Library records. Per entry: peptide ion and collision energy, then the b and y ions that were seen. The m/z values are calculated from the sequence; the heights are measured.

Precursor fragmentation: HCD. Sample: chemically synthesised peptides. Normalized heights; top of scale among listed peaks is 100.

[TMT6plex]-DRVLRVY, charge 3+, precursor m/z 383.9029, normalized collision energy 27
182.081 → 34 (y1),
251.153 → 61 (b2^2+),
281.150 → 8 (y2),
300.687 → 11 (b3^2+),
345.197 → 50 (b1),
357.229 → 18 (b4^2+),
403.256 → 100 (y6^2+),
437.251 → 25 (y3),
550.335 → 42 (y4),
649.403 → 30 (y5)

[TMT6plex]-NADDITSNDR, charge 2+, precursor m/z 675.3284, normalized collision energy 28
175.119 → 99 (y1),
290.146 → 4 (y2),
344.213 → 16 (b1),
415.250 → 11 (b2),
530.277 → 53 (b3),
592.269 → 5 (y5),
645.304 → 100 (b4),
705.353 → 77 (y6),
758.388 → 20 (b5),
820.380 → 32 (y7),
859.436 → 9 (b6),
935.406 → 7 (y8),
946.468 → 5 (b7),
1006.444 → 7 (y9),
1175.538 → 31 (b9)

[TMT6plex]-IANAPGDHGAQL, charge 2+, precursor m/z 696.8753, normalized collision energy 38
260.160 → 4 (y2),
343.254 → 21 (b1),
414.291 → 13 (b2),
503.269 → 61 (b8^2+),
525.278 → 9 (y5),
528.334 → 31 (b3),
531.780 → 100 (b9^2+),
567.299 → 36 (b10^2+),
599.371 → 41 (b4),
631.328 → 12 (b11^2+),
753.446 → 5 (b6),
794.379 → 5 (y8),
868.473 → 41 (b7),
1005.531 → 2 (b8),
1050.496 → 1 (y11)

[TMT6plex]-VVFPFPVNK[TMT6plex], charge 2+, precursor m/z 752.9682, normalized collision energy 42
329.239 → 100 (b1),
343.724 → 3 (y4^2+),
376.276 → 19 (y1),
428.307 → 72 (b2),
490.319 → 28 (y2),
575.375 → 28 (b3),
589.387 → 5 (y3),
672.428 → 2 (b4),
686.440 → 46 (y4),
819.497 → 5 (b5),
833.508 → 6 (y5),
930.561 → 12 (y6),
1077.629 → 3 (y7)

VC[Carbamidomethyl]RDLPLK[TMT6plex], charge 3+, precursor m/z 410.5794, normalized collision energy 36
260.106 → 3 (b2),
266.121 → 16 (b4^2+),
293.710 → 9 (y3^2+),
371.189 → 2 (b6^2+),
376.276 → 100 (y1),
416.207 → 5 (b3),
485.816 → 3 (y6^2+),
489.360 → 66 (y2),
531.234 → 77 (b4),
565.831 → 18 (y7^2+),
586.413 → 30 (y3),
644.318 → 34 (b5),
699.497 → 1 (y4),
814.524 → 1 (y5)

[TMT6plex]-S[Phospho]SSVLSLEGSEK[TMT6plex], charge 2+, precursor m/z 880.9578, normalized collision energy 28
376.276 → 81 (y1),
397.169 → 52 (b1),
484.201 → 8 (b2),
505.318 → 22 (y2),
571.233 → 8 (b3),
592.350 → 21 (y3),
649.372 → 100 (y4),
670.301 → 19 (b4),
778.414 → 62 (y5),
783.385 → 51 (b5),
870.417 → 5 (b6),
891.498 → 48 (y6),
978.531 → 94 (y7),
1091.615 → 68 (y8),
1112.544 → 19 (b8),
1190.683 → 18 (y9),
1277.715 → 16 (y10),
1364.747 → 29 (y11),
1385.640 → 5 (b11)

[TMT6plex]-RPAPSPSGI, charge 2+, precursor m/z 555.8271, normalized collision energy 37
132.102 → 17 (y1),
189.123 → 26 (y2),
276.155 → 19 (y3),
326.211 → 16 (b4^2+),
369.727 → 56 (b5^2+),
373.208 → 100 (y4),
386.271 → 40 (b1),
418.253 → 21 (b6^2+),
460.240 → 10 (y5),
461.769 → 71 (b7^2+),
490.280 → 67 (b8^2+),
554.361 → 20 (b3),
557.293 → 22 (y6),
628.330 → 2 (y7),
651.414 → 2 (b4),
725.383 → 10 (y8),
738.446 → 35 (b5),
922.531 → 7 (b7),
979.552 → 9 (b8)

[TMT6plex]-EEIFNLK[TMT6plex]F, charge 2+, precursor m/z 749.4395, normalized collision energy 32
359.213 → 29 (b1),
488.255 → 64 (b2),
523.344 → 37 (y2),
601.339 → 46 (b3),
636.428 → 19 (y3),
666.900 → 100 (b7^2+),
748.408 → 43 (b4),
750.471 → 44 (y4),
862.451 → 48 (b5),
897.540 → 58 (y5),
975.535 → 39 (b6),
1010.624 → 33 (y6),
1139.666 → 31 (y7)

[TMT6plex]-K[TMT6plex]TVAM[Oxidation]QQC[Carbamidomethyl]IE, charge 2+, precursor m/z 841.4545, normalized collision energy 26
261.145 → 3 (y2),
421.175 → 9 (y3),
503.312 → 3 (b5^2+),
549.234 → 4 (y4),
567.341 → 7 (b6^2+),
587.428 → 7 (b1),
631.371 → 31 (b7^2+),
677.292 → 3 (y5),
688.476 → 2 (b2),
711.386 → 86 (b8^2+),
767.928 → 100 (b9^2+),
787.544 → 7 (b3),
824.328 → 1 (y6),
858.581 → 6 (b4),
895.365 → 2 (y7),
1005.617 → 4 (b5),
1095.481 → 1 (y9),
1133.675 → 4 (b6),
1261.734 → 5 (b7)

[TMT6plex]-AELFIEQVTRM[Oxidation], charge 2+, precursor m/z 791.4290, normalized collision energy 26
166.053 → 9 (y1),
301.207 → 23 (b1),
322.154 → 5 (y2),
423.202 → 7 (y3),
430.250 → 42 (b2),
522.270 → 7 (y4),
543.334 → 28 (b3),
650.329 → 26 (y5),
690.402 → 24 (b4),
708.906 → 100 (b10^2+),
779.372 → 16 (y6),
803.486 → 26 (b5),
892.456 → 12 (y7),
932.529 → 30 (b6),
1039.524 → 17 (y8),
1060.588 → 8 (b7),
1152.608 → 11 (y9),
1159.656 → 9 (b8),
1260.704 → 8 (b9)

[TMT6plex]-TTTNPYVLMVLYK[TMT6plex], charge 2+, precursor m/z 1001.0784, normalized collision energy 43
331.218 → 48 (b1),
376.276 → 51 (y1),
432.266 → 40 (b2),
498.312 → 1 (y6^2+),
533.313 → 38 (b3),
539.339 → 47 (y2),
647.356 → 100 (b4),
652.423 → 31 (y3),
744.409 → 13 (b5),
751.492 → 15 (y4),
882.532 → 8 (y5),
907.472 → 35 (b6),
995.616 → 9 (y6),
1006.541 → 21 (b7),
1094.684 → 4 (y7),
1119.625 → 15 (b8),
1250.665 → 6 (b9),
1349.734 → 2 (b10),
1354.801 → 2 (y9)

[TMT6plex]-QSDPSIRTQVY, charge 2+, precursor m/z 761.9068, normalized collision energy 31
358.229 → 11 (b1),
445.261 → 4 (b2),
507.283 → 4 (b7^2+),
560.288 → 100 (b3),
621.836 → 9 (b9^2+),
666.357 → 2 (y5),
671.370 → 11 (b10^2+),
744.373 → 6 (b5),
857.457 → 4 (b6),
963.526 → 81 (y8),
1165.585 → 4 (y10)

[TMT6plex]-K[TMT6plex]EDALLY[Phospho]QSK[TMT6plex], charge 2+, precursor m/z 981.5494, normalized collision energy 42
376.276 → 41 (y1),
463.308 → 40 (y2),
508.313 → 14 (b5^2+),
564.855 → 8 (b6^2+),
587.428 → 40 (b1),
591.366 → 20 (y3),
686.370 → 4 (b7^2+),
716.471 → 20 (b2),
831.498 → 100 (b3),
834.396 → 9 (y4),
902.535 → 33 (b4),
947.480 → 7 (y5),
1015.619 → 37 (b5),
1060.564 → 5 (y6),
1128.703 → 21 (b6),
1131.601 → 12 (y7),
1371.733 → 3 (b7)